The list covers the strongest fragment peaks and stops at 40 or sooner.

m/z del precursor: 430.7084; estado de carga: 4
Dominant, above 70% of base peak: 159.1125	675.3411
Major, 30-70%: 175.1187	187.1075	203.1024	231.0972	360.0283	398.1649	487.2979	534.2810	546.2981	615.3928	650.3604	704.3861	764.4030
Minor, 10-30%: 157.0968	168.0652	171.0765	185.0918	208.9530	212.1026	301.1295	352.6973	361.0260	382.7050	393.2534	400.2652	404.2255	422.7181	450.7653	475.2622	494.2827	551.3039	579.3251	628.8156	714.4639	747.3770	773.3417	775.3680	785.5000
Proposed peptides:
- TEESGN(deam)NSDAVKSPKR - very likely
- TEESGNN(deam)SDAVKSPKR - long shot
Modifications: deamidation on N6
Elemental formula: C68H114N22O30
Share of listed intensity explained: 33%
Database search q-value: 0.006
Protein: Anion exchange protein (Q8I8G6)
Protein positions: 1146-1161
Precursor neutral mass: 1718.804 Da
Order not shown by the fragments: T1-E2, E3-N6, P14-K15
Explained peaks under the best match: y1 175.1187 | a2 203.1024 | b2 231.0972 | y7++ 393.2534 | y3 400.2652 | y8++ 450.7653 | y4 487.2979 | y9++ 494.2827 | y10++ 551.3039 | y5 615.3928 | y12-NH3++ 628.8156 | y6 714.4639 | y7 785.5000

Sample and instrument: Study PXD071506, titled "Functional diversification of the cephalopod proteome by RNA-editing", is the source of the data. The study covers Homo sapiens and Doryteuthis pealeii. enzyme=trypsin. MS2 spectra: HCD, acquired on Orbitrap Exploris 480.